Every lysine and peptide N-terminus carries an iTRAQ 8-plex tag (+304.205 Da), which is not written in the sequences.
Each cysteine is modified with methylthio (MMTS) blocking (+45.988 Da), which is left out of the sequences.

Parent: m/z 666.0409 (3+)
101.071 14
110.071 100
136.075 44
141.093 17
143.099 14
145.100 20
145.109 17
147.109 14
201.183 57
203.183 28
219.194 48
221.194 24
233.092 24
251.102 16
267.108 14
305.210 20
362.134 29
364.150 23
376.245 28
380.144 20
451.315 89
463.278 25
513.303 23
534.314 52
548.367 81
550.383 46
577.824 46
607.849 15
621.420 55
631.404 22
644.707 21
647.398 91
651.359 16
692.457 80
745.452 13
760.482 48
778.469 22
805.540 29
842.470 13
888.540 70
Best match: ASALIQHEFM(ox)PK (99%)
Calculated mass: 1995.1073 Da
Precursor mass error: -3.2 ppm
Bonds covered: 11 of 11
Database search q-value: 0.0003
Neutral mass: 1995.101 Da
Ions assigned: y(1) at 451.32 | y(2) at 548.37 | y(4) at 842.47 | b(1) at 376.25 | b(2) at 463.28 | b(3) at 534.31 | b(4) at 647.40 | b(5) at 760.48 | b(6) at 888.54 | b(7)(2+) at 513.30 | b(8)(2+) at 577.82 | b(9)(2+) at 651.36 | y(3)-CH4SO at 631.40 | y(4)-CH4SO at 778.47 | precursor-CH4SO(3+) at 644.71 | HE internal at 267.11 | Imm-Q at 101.07 | Imm-H at 110.07 | whole tag at 305.21

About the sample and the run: Sampled organism(s): Triticum aestivum. The protease used was trypsin. Recorded on Q Exactive HF.